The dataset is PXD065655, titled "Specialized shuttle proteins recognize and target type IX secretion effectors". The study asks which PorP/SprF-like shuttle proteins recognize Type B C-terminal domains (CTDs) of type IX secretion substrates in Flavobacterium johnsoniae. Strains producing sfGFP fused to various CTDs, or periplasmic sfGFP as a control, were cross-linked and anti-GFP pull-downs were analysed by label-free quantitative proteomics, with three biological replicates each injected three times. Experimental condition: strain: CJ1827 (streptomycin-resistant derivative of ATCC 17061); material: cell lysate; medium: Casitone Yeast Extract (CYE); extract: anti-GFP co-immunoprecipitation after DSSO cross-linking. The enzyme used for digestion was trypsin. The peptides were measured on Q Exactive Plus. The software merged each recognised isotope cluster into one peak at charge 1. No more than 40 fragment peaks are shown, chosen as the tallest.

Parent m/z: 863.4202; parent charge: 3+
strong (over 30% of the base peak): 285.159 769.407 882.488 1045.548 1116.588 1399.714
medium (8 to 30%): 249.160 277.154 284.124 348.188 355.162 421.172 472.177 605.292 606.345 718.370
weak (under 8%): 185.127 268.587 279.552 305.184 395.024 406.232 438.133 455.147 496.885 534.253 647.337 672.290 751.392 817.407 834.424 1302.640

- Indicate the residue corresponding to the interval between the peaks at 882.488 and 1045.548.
  The distance between the peaks is 163.060, which fits the residue mass of tyrosine (Y), 163.063.

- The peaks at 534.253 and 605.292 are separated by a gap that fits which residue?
  The observed gap, 71.039, agrees with the residue mass of alanine (A), 71.037.

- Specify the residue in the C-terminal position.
  That is lysine (K).

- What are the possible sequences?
  IYAADAINNQDPGEAYIYSLTGTK (very strong, 99%)

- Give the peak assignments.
  int(AI) (185.13) | a2 (249.16) | b2 (277.15) | int(PGE) (284.12) | y3 (305.18) | b3 (348.19) | int(PGEA) (355.16) | y4 (406.23) | int(YAAD) (421.17) | int(NNQD) (472.18) | b5 (534.25) | b6 (605.29) | y6 (606.35) | b7 (718.37) | y7-H2O (751.39) | y7 (769.41) | y8 (882.49) | y9 (1045.55) | y10 (1116.59) | y12 (1302.64) | y13 (1399.71)

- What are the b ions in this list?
  b2, b3, b5, b6 and b7.